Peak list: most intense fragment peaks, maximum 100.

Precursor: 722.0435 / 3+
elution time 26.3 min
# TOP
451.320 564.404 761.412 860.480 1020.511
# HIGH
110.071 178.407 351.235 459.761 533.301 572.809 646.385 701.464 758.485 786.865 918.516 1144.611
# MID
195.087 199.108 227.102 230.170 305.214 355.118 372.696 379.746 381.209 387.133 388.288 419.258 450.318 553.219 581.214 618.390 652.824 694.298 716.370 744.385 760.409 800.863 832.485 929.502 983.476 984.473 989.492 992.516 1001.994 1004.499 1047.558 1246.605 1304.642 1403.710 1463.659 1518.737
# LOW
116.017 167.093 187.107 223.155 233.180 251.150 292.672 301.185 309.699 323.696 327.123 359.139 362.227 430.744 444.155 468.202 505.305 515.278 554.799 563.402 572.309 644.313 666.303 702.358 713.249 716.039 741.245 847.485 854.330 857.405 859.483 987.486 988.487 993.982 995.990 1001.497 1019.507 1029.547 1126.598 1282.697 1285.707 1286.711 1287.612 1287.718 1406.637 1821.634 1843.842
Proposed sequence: (tmtpro)-NNIDVC(cam)PEC(cam)GHLK(tmtpro)
Posterior probability: 0.99
Mods: a TMTpro tag on the N-terminus, carbamidomethylation on C6, carbamidomethylation on C9 and a TMTpro tag on K13
Formula: C79[13C]14H152N22[15N]4O28S2
Precursor error: +1.1 ppm
Share of listed intensity explained: 77%
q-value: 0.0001
Protein match: Large ribosomal subunit protein bL32m (MRPL32, Q9BYC8)
Location: 105-117
Observed mass: 2163.109 Da
Explained peaks: b4 at 761.412; y1 at 451.320; b5 at 860.480; y2 at 564.404; b6 at 1020.511; y7 at 1144.611; y7²⁺ at 572.809; b2 at 533.301; y4 at 758.485; y5 at 918.516; imm. H at 110.071; b3 at 646.385; y3 at 701.464; y3²⁺ at 351.235; y5²⁺ at 459.761; y8 at 1304.642; a6 at 992.516; internal C(cam)PE at 387.133; b11²⁺ at 800.863; y8²⁺ at 652.824; b8 at 1246.605; b1 at 419.258; b10 at 1463.659; a3 at 618.390; internal PEC(cam)GH at 581.214; internal PE at 227.102; y6 at 1047.558; tag ion at 305.214; a5 at 832.485; internal PEC(cam)GHL at 694.298; internal PE-CO at 199.108; y10 at 1518.737; internal C(cam)GH at 355.118; internal GH at 195.087; b4-NH3 at 744.385; parent-NH3³⁺ at 716.370; y4²⁺ at 379.746; y9 at 1403.710; b9 at 1406.637; internal PEC(cam)G at 444.155; internal GH-CO at 167.093; internal C(cam)GHL at 468.202; y8-NH3²⁺ at 644.313; b12²⁺ at 857.405; parent-H2O³⁺ at 716.039; internal HL at 251.150; y6-H2O at 1029.547; internal HL-CO at 223.155; y6-H2O²⁺ at 515.278; y7-H2O at 1126.598; y9²⁺ at 702.358; y8-NH3 at 1287.612; a2 at 505.305

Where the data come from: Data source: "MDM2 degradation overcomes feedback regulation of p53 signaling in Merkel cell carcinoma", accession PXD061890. Source organism: Homo sapiens. The protease here was trypsin. Run on Orbitrap Fusion Lumos, fragmented with HCD.